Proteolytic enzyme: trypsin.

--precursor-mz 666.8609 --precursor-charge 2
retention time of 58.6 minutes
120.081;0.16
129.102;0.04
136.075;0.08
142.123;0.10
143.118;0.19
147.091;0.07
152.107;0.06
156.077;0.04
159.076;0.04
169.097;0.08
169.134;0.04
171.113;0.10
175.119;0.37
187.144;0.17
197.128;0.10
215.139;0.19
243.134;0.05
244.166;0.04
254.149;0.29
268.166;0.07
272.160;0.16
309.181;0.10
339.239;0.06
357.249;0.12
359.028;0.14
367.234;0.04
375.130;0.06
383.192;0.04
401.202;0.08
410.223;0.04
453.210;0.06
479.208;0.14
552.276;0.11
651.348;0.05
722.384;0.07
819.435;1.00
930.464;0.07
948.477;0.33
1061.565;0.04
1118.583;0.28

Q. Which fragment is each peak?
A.
y1 175.12
y3 453.21
y4 552.28
y5 651.35
y6 722.38
y7 819.44
y7²⁺ 410.22
y8 948.48
y9 1061.57
y10 1118.58
b2 215.14
b3 272.16
y8-H2O 930.46
b2-H2O 197.13
b3-H2O 254.15
b4-H2O 367.23
a2 187.14
a3 244.17
int GI-CO 143.12
int TG 159.08
int PA 169.10
int GI 171.11
int IE 243.13
int PAV 268.17
int TGIE 401.20
Imm-Y 136.08

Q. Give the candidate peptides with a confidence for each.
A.
* LTGIEPAVVYDR (prob. 99%)

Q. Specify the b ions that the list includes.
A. b2 and b3.

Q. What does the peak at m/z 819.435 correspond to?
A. The peak at m/z 819.435 is assigned to y7, which represents the last 7 residues (PAVVYDR), charge 1+.